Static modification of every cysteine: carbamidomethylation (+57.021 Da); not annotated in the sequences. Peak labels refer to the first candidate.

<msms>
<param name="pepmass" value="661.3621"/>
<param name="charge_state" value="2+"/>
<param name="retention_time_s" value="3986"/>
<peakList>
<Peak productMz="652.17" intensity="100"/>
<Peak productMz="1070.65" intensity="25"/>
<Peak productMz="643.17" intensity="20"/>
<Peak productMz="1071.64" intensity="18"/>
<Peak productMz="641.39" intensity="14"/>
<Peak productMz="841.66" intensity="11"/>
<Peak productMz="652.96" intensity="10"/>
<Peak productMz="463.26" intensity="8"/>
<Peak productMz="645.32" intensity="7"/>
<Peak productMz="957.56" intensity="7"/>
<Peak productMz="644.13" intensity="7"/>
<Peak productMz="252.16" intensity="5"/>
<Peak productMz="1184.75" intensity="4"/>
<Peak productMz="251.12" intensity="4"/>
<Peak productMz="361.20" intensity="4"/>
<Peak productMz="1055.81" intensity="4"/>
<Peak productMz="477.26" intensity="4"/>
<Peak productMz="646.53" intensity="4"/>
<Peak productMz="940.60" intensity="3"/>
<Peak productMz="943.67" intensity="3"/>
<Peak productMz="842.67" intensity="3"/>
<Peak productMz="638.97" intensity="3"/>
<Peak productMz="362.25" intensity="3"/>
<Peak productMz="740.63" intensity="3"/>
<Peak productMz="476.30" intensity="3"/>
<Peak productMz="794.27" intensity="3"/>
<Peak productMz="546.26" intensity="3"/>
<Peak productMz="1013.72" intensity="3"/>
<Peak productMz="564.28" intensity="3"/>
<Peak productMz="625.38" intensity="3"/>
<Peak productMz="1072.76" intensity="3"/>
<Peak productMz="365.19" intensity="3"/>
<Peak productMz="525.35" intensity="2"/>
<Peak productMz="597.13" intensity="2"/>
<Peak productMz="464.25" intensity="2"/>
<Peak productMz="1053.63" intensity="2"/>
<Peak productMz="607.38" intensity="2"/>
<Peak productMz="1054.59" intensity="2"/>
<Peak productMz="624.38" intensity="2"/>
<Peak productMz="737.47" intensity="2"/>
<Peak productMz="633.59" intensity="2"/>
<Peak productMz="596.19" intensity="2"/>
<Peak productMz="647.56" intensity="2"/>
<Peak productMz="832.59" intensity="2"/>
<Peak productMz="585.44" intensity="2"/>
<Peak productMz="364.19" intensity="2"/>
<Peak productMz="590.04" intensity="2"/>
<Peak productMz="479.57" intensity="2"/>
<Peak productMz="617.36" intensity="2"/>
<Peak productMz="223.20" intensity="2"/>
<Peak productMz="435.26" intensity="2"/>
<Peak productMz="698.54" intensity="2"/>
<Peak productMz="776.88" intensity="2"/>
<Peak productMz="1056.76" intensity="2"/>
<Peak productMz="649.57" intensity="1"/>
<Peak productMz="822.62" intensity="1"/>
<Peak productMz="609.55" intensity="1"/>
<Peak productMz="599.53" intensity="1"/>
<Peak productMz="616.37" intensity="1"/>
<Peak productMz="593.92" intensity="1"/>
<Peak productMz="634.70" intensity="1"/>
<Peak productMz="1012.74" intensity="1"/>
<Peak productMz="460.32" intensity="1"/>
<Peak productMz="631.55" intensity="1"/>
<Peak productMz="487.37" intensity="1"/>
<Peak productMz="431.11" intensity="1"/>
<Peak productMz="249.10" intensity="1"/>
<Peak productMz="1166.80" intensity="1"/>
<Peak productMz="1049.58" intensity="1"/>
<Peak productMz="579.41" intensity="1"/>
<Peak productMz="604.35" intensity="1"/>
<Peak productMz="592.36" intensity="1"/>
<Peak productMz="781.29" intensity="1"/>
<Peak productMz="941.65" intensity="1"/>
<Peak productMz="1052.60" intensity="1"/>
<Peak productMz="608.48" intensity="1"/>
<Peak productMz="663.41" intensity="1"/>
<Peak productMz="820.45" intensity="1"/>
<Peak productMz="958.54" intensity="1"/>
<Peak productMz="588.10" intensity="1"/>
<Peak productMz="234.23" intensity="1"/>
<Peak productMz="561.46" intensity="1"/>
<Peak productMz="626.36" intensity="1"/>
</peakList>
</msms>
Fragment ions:
252.16,y2 +PK[Label:13C(6)15N(2)]
365.19,y3 +I
943.67,y8
1184.75,y10 +IQ
251.12,b2 +HI
624.38,b5 +QNM
737.47,b6 +I
794.27,b7 +G
957.56,b8 +Y
1070.65,b9 +I
361.20,b3-H2O
476.30,b4-NH3
607.38,b5-NH3
940.60,b8-NH3
652.17,precursor-H2O 2+
608.48,b5-NH3 isotope
941.65,b8-NH3 isotope
958.54,b8 isotope
Match: HIQNMIGYIPK[Label:13C(6)15N(2)]
Conf.: 99%
Monoisotopic mass: 1320.7104 Da
Precursor error: -0.6 ppm
Intensity explained: 46%
Cleavages seen: 8 of 10
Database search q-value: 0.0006
Protein match: Phosphoglucomutase (pgcA, Q99RE2)

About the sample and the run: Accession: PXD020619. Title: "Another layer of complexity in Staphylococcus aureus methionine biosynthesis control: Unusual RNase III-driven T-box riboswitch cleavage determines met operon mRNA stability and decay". Biological source: Staphylococcus aureus subsp. aureus str. Newman. The digestion used trypsin. Note that fragmentation was by CID. Fragment masses are of low resolution, good to about 0.5 m/z.